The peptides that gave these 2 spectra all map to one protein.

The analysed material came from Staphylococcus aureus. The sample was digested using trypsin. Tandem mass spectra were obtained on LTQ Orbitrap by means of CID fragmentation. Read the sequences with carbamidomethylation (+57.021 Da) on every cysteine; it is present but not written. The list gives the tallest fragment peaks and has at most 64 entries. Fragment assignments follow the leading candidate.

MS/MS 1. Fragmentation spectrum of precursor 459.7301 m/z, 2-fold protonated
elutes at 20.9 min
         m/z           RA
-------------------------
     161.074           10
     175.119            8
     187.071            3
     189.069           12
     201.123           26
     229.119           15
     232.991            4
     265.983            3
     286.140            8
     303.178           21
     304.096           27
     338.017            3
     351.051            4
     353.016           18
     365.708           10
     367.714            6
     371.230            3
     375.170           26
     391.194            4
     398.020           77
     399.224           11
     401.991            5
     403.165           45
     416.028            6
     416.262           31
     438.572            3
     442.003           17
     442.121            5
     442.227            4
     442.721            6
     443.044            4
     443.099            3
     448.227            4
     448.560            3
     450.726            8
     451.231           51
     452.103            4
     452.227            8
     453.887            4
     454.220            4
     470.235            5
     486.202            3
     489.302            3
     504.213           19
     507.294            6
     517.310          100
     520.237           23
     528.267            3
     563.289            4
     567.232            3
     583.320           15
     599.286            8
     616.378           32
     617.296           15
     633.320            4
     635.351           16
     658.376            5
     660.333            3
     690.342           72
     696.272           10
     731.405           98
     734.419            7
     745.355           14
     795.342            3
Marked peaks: 690.342 -> y6, 201.123 -> a2, 520.237 -> y4, 229.119 -> b2, 399.224 -> b4, 450.726 -> p-H2O++, 286.140 -> b3, 175.119 -> y1, 391.194 -> y3, 633.320 -> y5, 371.230 -> a4, 528.267 -> b5
Proposed sequence: DIGLEESR
Estimated probability: 99%
Runners-up: none close

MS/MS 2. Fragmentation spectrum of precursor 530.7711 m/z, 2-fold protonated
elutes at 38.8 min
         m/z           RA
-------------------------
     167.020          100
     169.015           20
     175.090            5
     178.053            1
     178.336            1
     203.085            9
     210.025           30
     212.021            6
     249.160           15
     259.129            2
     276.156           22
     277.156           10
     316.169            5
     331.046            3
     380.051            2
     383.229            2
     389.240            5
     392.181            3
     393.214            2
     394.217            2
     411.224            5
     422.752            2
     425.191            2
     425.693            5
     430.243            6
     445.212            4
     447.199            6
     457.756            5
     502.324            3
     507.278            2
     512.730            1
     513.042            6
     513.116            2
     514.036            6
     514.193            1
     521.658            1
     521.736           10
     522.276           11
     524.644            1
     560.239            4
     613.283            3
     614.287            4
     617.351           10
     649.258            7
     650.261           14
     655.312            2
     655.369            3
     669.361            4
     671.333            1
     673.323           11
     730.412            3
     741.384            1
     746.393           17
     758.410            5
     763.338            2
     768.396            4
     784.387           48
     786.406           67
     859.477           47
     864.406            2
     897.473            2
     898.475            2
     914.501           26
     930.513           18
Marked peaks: 784.387 -> y6, 276.156 -> y2, 249.160 -> a2, 277.156 -> b2, 669.361 -> y5, 392.181 -> b3, 259.129 -> y2-NH3, 898.475 -> y7 iso1, 897.473 -> y7
Proposed sequence: YLDFFVEK
Estimated probability: 95%
Runners-up: none close

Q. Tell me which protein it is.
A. Alanine--tRNA ligase (alaS, P67010).

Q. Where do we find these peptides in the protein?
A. YLDFFVEK (13-20), DIGLEESR (143-150).

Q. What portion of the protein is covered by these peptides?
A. 16 of 876 residues; coverage 2%.